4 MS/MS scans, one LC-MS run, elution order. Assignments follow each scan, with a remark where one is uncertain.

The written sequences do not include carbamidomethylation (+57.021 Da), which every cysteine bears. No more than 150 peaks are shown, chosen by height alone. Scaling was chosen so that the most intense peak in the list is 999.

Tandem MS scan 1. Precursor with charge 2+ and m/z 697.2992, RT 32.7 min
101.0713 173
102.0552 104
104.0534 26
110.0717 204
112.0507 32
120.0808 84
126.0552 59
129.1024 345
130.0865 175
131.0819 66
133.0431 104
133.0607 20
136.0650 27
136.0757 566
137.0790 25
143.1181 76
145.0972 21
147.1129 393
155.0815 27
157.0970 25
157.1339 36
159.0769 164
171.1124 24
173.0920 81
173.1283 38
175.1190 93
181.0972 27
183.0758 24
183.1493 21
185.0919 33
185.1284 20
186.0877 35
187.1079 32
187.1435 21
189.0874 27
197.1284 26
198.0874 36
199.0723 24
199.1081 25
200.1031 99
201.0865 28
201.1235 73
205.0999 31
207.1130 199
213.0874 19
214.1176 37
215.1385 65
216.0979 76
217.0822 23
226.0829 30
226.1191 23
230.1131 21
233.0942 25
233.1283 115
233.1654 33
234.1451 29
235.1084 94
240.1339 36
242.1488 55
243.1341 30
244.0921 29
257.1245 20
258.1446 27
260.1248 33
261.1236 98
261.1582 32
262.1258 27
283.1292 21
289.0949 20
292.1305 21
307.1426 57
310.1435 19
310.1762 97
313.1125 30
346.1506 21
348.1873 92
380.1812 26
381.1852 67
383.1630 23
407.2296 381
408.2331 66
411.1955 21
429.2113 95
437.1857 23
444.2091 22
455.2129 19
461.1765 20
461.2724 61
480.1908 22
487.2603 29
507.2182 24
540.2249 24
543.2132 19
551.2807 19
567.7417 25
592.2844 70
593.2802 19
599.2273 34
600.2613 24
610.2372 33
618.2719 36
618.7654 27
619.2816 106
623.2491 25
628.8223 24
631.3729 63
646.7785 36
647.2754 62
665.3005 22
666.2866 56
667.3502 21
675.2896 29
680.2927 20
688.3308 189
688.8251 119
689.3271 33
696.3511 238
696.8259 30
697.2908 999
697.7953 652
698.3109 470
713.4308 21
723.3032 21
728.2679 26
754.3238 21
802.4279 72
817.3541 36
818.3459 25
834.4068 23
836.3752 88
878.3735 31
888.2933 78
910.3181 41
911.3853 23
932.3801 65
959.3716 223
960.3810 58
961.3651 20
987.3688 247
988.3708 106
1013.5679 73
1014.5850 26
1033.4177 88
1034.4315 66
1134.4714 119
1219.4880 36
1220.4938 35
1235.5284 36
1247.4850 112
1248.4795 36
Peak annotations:
| m/z | ion |
|---|---|
| 147.1129 | y1 +K |
| 310.1762 | y2 +Y |
| 407.2296 | y3 +P |
| 932.3801 | y7 |
| 1033.4177 | y8 +T |
| 1134.4714 | y9 +T |
| 567.7417 | y9^2+ |
| 1235.5284 | y10 +T |
| 618.2719 | y10^2+ |
| 646.7785 | y11^2+ +G |
| 159.0769 | b2 +TG |
| 260.1248 | b3 +T |
| 599.2273 | b6 +TTD[+21.9819] |
| 728.2679 | b7 +E |
| 888.2933 | b8 +C |
| 987.3688 | b9 +V |
| 1247.4850 | b11 +PY |
| 129.1024 | y1-18 |
| 130.0865 | y1-17 |
| 444.2091 | b5-18 |
| 131.0819 | a2 |
| 959.3716 | a9 |
| 1219.4880 | a11 |
| 102.0552 | Imm-E |
| 133.0431 | Imm-C(cam) |
| 136.0757 | Imm-Y |
| 137.0790 | Imm-Y isotope |
| 408.2331 | y3 isotope |
| 960.3810 | a9 isotope |
| 988.3708 | b9 isotope |
| 1220.4938 | a11 isotope |
| 1248.4795 | b11 isotope |
Best hit: TGTTTDECVPYK and a sodium ion in place of a proton (+21.982 Da), position not fixed by the fragments [probable, 90%]
Observed mass: 1392.584 Da

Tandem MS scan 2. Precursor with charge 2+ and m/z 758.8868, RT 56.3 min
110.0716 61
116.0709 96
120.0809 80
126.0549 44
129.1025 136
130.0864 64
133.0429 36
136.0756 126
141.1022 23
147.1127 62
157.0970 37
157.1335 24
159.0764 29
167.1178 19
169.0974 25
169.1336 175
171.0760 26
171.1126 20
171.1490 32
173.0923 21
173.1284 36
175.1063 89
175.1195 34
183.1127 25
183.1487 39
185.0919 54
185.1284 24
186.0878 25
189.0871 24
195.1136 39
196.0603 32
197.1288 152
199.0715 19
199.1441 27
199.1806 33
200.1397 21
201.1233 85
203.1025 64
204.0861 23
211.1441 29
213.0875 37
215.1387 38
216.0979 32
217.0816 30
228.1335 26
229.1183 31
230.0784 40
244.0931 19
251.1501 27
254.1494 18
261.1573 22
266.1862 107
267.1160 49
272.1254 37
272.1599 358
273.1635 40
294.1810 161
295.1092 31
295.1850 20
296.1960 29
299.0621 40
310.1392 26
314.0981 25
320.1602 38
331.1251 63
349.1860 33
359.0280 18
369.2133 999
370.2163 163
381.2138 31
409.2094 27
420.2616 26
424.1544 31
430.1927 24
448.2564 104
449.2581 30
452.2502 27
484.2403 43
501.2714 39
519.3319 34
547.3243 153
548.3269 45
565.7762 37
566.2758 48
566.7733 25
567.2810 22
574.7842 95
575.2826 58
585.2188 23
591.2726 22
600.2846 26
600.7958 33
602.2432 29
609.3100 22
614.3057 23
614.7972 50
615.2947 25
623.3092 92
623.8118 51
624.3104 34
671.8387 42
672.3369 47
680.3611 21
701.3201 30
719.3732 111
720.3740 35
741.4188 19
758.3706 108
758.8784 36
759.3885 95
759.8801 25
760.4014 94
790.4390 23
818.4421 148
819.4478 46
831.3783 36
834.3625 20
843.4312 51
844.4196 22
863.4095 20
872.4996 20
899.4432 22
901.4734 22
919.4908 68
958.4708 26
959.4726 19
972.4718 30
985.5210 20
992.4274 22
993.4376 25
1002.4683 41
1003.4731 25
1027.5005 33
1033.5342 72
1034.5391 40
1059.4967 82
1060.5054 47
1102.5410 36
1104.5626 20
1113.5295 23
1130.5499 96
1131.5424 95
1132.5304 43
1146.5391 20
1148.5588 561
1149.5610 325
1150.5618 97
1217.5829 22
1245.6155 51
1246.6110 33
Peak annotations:
| m/z | ion |
|---|---|
| 175.1063 | y2 +VG |
| 272.1599 | y3 +P |
| 369.2133 | y4 +P |
| 484.2403 | y5 +D |
| 349.1860 | b3 +KGY |
| 448.2564 | b4 +V |
| 547.3243 | b5 +V |
| 719.3732 | b7 +GD |
| 818.4421 | b8 +V |
| 919.4908 | b9 +T |
| 1033.5342 | b10 +N |
| 1148.5588 | b11 +D |
| 574.7842 | b11^2+ |
| 1245.6155 | b12 +P |
| 623.3092 | b12^2+ |
| 671.8387 | b13^2+ +P |
| 157.0970 | y2-18 |
| 254.1494 | y3-18 |
| 169.0974 | b2-17 |
| 901.4734 | b9-18 |
| 1130.5499 | b11-18 |
| 565.7762 | b11-18^2+ |
| 566.2758 | b11-17^2+ |
| 614.3057 | b12-18^2+ |
| 614.7972 | b12-17^2+ |
| 420.2616 | a4 |
| 519.3319 | a5 |
| 167.1178 | int(PP-28) |
| 169.1336 | int(PV-28) |
| 171.1490 | int(VV-28) |
| 173.1284 | int(VT-28) |
| 183.1127 | int(VT-18) |
| 185.0919 | int(DP-28) |
| 195.1136 | int(PP) |
| 197.1288 | int(PV) |
| 199.1441 | int(VV) |
| 201.1233 | int(VT) |
| 213.0875 | int(DP) |
| 216.0979 | int(TN) |
| 230.0784 | int(ND) |
| 272.1254 | int(VGD) |
| 294.1810 | int(PPV) |
| 310.1392 | int(DPP) |
| 320.1602 | int(GYV) |
| 331.1251 | int(TND) |
| 409.2094 | int(DPPV) |
| 430.1927 | int(DVTN) |
| 136.0756 | Imm-Y |
| 273.1635 | y3 isotope |
| 295.1850 | int(PPV) isotope |
| 370.2163 | y4 isotope |
| 449.2581 | b4 isotope |
| 548.3269 | b5 isotope |
| 566.7733 | b11-17^2+ isotope |
| 575.2826 | b11^2+ isotope |
| 615.2947 | b12-17^2+ isotope |
| 623.8118 | b12^2+ isotope |
| 624.3104 | b12^2+ 2nd isotope |
| 672.3369 | b13^2+ isotope |
| 720.3740 | b7 isotope |
| 819.4478 | b8 isotope |
| 1034.5391 | b10 isotope |
| 1149.5610 | b11 isotope |
| 1150.5618 | b11 2nd isotope |
| 1246.6110 | b12 isotope |
Best hit: KGYVVGDVTNDPPVG [secure, 99%]
Cleavages seen: 10 of 14
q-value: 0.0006
Observed mass: 1515.759 Da
Specificity: one end was not made by the enzyme

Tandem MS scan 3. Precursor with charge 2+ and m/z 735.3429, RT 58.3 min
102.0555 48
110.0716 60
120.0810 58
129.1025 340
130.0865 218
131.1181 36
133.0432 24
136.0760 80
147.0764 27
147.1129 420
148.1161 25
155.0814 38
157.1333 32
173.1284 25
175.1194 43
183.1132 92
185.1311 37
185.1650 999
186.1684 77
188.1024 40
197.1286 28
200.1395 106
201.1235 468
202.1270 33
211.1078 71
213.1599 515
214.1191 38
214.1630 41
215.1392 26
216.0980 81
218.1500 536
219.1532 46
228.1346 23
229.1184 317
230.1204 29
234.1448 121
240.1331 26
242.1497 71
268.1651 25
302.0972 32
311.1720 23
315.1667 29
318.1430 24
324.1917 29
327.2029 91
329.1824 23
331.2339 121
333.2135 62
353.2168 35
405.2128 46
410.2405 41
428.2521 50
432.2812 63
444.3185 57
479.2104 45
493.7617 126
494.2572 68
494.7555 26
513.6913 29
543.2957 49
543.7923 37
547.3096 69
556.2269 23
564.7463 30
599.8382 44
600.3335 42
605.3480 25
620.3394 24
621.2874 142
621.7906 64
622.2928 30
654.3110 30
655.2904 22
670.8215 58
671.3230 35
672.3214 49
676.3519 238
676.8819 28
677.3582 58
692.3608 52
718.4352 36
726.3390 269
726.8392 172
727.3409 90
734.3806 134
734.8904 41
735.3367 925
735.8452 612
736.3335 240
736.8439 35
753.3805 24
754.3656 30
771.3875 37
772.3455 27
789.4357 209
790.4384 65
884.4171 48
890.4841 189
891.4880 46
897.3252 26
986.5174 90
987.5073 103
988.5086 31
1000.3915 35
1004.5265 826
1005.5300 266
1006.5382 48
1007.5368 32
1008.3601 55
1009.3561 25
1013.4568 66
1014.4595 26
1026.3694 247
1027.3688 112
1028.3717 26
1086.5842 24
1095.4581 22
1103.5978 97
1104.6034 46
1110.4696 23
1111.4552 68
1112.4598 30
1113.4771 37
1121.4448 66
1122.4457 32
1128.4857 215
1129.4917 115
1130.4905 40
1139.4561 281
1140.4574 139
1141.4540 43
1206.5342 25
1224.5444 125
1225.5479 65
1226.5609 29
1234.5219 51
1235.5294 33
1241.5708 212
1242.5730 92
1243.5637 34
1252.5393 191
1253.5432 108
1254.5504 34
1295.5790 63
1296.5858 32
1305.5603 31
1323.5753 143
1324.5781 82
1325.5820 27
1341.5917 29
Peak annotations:
| m/z | ion |
|---|---|
| 147.1129 | y1 +K |
| 218.1500 | y2 +A |
| 331.2339 | y3 +I |
| 444.3185 | y4 +I |
| 884.4171 | y7 +CE[+21.9819]E |
| 1013.4568 | y8 +E |
| 1128.4857 | y9 +D |
| 564.7463 | y9^2+ |
| 1241.5708 | y10 +I |
| 621.2874 | y10^2+ |
| 670.8215 | y11^2+ +V |
| 229.1184 | b2 +EV |
| 897.3252 | b7 |
| 1026.3694 | b8 +E |
| 1139.4561 | b9 +I |
| 1252.5393 | b10 +I |
| 1323.5753 | b11 +A |
| 129.1025 | y1-18 |
| 130.0865 | y1-17 |
| 200.1395 | y2-18 |
| 1110.4696 | y9-18 |
| 1111.4552 | y9-17 |
| 1224.5444 | y10-17 |
| 211.1078 | b2-18 |
| 324.1917 | b3-18 |
| 1008.3601 | b8-18 |
| 1121.4448 | b9-18 |
| 1234.5219 | b10-18 |
| 1305.5603 | b11-18 |
| 102.0555 | a1 |
| 201.1235 | a2 |
| 1295.5790 | a11 |
| 726.3390 | p-18^2+ |
| 185.1650 | int(VI-28) |
| 213.1599 | int(VI) |
| 133.0432 | Imm-C(cam) |
| 148.1161 | y1 isotope |
| 186.1684 | int(VI-28) isotope |
| 202.1270 | a2 isotope |
| 214.1630 | int(VI) isotope |
| 219.1532 | y2 isotope |
| 230.1204 | b2 isotope |
| 621.7906 | y10^2+ isotope |
| 622.2928 | y10^2+ 2nd isotope |
| 671.3230 | y11^2+ isotope |
| 726.8392 | p-18^2+ isotope |
| 727.3409 | p-18^2+ 2nd isotope |
| 1009.3561 | b8-18 isotope |
| 1014.4595 | y8 isotope |
| 1027.3688 | b8 isotope |
| 1028.3717 | b8 2nd isotope |
| 1112.4598 | y9-17 isotope |
| 1122.4457 | b9-18 isotope |
| 1129.4917 | y9 isotope |
| 1130.4905 | y9 2nd isotope |
| 1140.4574 | b9 isotope |
| 1141.4540 | b9 2nd isotope |
| 1225.5479 | y10-17 isotope |
| 1226.5609 | y10-17 2nd isotope |
| 1235.5294 | b10-18 isotope |
| 1242.5730 | y10 isotope |
| 1253.5432 | b10 isotope |
| 1254.5504 | b10 2nd isotope |
| 1296.5858 | a11 isotope |
| 1324.5781 | b11 isotope |
| 1325.5820 | b11 2nd isotope |
Best hit: EVIDECEEIIAK + a sodium ion in place of a proton (+21.982 Da) (site open) [probable, 90%]
Observed mass: 1468.671 Da

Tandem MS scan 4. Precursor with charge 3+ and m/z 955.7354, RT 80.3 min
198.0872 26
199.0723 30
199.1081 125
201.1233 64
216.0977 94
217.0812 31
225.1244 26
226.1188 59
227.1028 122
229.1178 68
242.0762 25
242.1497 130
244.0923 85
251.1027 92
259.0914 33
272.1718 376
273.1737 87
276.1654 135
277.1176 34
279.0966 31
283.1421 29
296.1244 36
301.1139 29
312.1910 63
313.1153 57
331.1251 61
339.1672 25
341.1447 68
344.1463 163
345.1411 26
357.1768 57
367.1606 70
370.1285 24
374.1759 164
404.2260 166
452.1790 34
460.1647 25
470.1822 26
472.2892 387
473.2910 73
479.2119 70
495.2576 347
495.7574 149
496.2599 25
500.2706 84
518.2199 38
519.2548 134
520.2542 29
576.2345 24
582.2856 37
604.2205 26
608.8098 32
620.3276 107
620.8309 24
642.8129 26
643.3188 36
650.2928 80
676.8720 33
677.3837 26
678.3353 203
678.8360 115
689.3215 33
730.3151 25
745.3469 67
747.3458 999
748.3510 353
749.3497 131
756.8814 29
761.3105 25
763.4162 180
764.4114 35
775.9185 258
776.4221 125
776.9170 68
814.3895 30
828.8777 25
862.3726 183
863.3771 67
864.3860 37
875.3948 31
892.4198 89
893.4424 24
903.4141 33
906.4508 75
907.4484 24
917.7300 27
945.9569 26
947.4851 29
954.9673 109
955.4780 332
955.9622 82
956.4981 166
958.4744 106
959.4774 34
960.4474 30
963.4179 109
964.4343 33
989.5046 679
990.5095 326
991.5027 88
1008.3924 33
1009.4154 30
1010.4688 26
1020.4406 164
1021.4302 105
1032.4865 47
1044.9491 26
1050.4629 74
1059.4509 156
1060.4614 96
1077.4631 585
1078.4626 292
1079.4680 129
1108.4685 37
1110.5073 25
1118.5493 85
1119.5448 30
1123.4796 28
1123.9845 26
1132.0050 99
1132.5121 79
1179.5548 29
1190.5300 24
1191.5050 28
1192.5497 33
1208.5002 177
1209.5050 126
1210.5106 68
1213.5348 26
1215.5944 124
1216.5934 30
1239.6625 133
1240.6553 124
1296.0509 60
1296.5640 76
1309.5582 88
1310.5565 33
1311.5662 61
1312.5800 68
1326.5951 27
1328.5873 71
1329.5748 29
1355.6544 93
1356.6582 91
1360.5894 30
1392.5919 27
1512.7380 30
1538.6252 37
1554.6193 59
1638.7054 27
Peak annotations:
| m/z | ion |
|---|---|
| 276.1654 | y2 +TR |
| 404.2260 | y3 +Q |
| 519.2548 | y4 +D |
| 650.2928 | y5 +M |
| 747.3458 | y6 +P |
| 374.1759 | y6^2+ |
| 862.3726 | y7 +D |
| 963.4179 | y8 +T |
| 1020.4406 | y9 +G |
| 1077.4631 | y10 +G |
| 1208.5002 | y11 +M |
| 1309.5582 | y12 +T |
| 1538.6252 | y14 +ND |
| 242.1497 | b2 +LQ |
| 357.1768 | b3 +D |
| 1050.4629 | b10 |
| 1326.5951 | b12 +FE |
| 730.3151 | y6-17 |
| 1059.4509 | y10-18 |
| 761.3105 | y14-17^2+ |
| 225.1244 | b2-17 |
| 339.1672 | b3-18 |
| 582.2856 | b6-18 |
| 745.3469 | b7-18 |
| 1638.7054 | b15-18 |
| 198.0872 | int(GGT-18) |
| 216.0977 | int(GGT) |
| 301.1139 | int(QDG) |
| 313.1153 | int(NDT-18) |
| 331.1251 | int(NDT) |
| 345.1411 | int(DQT) |
| 460.1647 | int(ENDT) |
| 479.2119 | int(SVYE) |
| 520.2542 | y4 isotope |
| 748.3510 | y6 isotope |
| 749.3497 | y6 2nd isotope |
| 863.3771 | y7 isotope |
| 864.3860 | y7 2nd isotope |
| 1060.4614 | y10-18 isotope |
| 1078.4626 | y10 isotope |
| 1079.4680 | y10 2nd isotope |
| 1209.5050 | y11 isotope |
| 1210.5106 | y11 2nd isotope |
| 1310.5565 | y12 isotope |
Best hit: LQDGSVYEGTFENDTMGGTDPMDQTR as its M+1 isotope [favoured, 70%]; LQDGSVYEGTFEN[+0.9840]DTMGGTDPMDQTR [outside chance, 30%]
Observed mass: 2864.184 Da (M+1 peak)

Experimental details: Sample from Giardia lamblia ATCC 50803. Proteomic comparison of two UV-mutagenesis-derived, in vitro selected metronidazole-resistant Giardia intestinalis lines (M1, M2) and a spontaneous sensitive revertant (M1NR) with their parental line WB-C6, to find changes underlying metronidazole resistance. Four replicates per line were grown without metronidazole; M1 was also grown with 20 µM metronidazole. Conditions of this sample: material: trophozoite cells; medium: TYI-S-33; strain: WB-C6; genotype: parental, metronidazole sensitive. Digest: trypsin. MS2 spectra: HCD, acquired on Q Exactive Plus.